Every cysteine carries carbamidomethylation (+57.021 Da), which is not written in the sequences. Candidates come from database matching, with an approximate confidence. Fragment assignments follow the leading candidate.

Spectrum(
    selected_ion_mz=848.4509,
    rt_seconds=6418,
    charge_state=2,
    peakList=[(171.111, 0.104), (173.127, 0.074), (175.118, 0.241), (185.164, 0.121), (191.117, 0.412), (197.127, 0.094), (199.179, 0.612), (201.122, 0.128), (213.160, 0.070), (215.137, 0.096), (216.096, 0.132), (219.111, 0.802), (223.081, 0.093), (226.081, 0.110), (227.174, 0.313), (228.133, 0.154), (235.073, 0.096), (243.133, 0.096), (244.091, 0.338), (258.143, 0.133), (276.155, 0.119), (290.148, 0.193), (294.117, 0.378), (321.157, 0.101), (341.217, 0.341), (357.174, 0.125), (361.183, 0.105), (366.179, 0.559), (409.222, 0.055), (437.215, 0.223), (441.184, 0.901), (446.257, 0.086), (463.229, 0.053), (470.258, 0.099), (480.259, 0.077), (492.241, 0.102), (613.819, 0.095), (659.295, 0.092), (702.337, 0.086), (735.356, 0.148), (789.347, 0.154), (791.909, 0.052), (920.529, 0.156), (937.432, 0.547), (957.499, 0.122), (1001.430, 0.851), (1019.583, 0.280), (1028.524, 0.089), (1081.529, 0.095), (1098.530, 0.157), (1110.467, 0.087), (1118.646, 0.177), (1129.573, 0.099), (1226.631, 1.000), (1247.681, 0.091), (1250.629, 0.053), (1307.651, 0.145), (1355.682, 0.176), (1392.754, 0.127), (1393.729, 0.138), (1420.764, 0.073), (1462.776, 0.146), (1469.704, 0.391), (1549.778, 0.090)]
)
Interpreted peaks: none made
Plausible peptides: no confident match

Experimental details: The proteins underwent trypsin digestion. The data come from Q Exactive.